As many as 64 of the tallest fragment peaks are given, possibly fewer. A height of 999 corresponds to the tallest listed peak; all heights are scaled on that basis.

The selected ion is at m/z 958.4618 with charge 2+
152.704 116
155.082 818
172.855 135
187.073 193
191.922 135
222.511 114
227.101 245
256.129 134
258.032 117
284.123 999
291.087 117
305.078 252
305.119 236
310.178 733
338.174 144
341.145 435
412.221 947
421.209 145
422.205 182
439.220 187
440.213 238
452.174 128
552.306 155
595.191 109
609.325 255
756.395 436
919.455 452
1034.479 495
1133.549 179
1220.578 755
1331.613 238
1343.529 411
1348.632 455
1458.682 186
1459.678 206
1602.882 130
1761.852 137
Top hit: GPEGVQQSVDYFGLEYK 99%
Modified residues: none | Intensity explained: 81% | Protein: 3-hydroxyisobutyryl-CoA hydrolase (SMACR_02624, A0A8S9A3M2) | Species: Sordaria macrospora
Fragment assignments:
152.704 116 unassigned
155.082 818 b2
172.855 135 unassigned
187.073 193 EG internal
191.922 135 unassigned
222.511 114 unassigned
227.101 245 PE internal
256.129 134 a3
258.032 117 unassigned
284.123 999 b3
291.087 117 unassigned
305.078 252 unassigned
305.119 236 unassigned
310.178 733 y2
338.174 144 unassigned
341.145 435 b4
412.221 947 a5
421.209 145 y3-H2O
422.205 182 b5-H2O
439.220 187 y3
440.213 238 b5
452.174 128 unassigned
552.306 155 y4
595.191 109 unassigned
609.325 255 y5
756.395 436 y6
919.455 452 y7
1034.479 495 y8
1133.549 179 y9
1220.578 755 y10
1331.613 238 y11-NH3
1343.529 411 unassigned
1348.632 455 y11
1458.682 186 y12-H2O
1459.678 206 b14-H2O
1602.882 130 unassigned
1761.852 137 y15

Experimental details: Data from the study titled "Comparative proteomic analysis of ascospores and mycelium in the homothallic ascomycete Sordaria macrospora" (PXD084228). The origin of the sample is Sordaria macrospora. The study compares the proteomes of wild-type Sordaria macrospora sexual spores (ascospores) and vegetative mycelium to understand spore stress resistance. Three biological replicates per stage were analysed by label-free quantitative LC-MS after gel fractionation of each sample. Recorded for this sample: genotype: wild type; medium: SWG medium. Enzyme: trypsin. Note that the data were acquired on Q Exactive HF with HCD fragmentation.